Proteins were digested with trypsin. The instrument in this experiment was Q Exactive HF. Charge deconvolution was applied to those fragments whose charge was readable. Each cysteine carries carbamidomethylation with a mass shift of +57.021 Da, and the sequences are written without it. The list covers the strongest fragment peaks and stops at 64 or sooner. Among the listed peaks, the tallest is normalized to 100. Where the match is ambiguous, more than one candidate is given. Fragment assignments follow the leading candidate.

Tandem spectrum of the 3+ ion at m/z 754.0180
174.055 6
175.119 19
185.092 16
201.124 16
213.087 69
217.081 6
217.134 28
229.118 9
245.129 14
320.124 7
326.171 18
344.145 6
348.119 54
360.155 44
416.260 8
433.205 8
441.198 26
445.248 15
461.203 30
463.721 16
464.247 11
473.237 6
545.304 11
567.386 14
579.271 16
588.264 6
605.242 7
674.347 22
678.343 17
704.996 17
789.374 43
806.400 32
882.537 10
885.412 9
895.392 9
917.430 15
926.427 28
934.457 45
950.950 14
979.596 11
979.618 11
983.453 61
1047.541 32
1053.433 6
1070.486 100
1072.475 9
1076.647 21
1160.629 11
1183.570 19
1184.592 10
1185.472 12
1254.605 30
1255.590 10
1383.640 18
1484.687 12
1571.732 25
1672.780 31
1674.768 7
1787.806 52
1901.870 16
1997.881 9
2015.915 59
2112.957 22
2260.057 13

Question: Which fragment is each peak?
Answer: 175.119 y1 +R, 416.260 y3 +QI, 545.304 y4 +E, 674.347 y5 +E, 789.374 y6 +D, 926.427 y7 +H, 463.721 y7++, 983.453 y8 +G, 1070.486 y9 +S, 1183.570 y10 +L, 1254.605 y11 +A, 1383.640 y12 +E, 1484.687 y13 +T, 1571.732 y14 +S, 1672.780 y15 +T, 1787.806 y16 +D, 950.950 y17++ +I, 2015.915 y18 +D, 2112.957 y19 +P, 704.996 y19+++, 245.129 b2 +FP, 360.155 b3 +D, 473.237 b4 +I, 588.264 b5 +D, 217.134 a2, 445.248 a4, 185.092 int PD-CO, 201.124 int LS, 213.087 int PD, 217.081 int DT, 229.118 int DI, 326.171 int PDI, 344.145 int DID, 441.198 int PDID

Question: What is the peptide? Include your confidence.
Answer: FPDIDTSTEALSGHDEEQIR (confidence 0.99)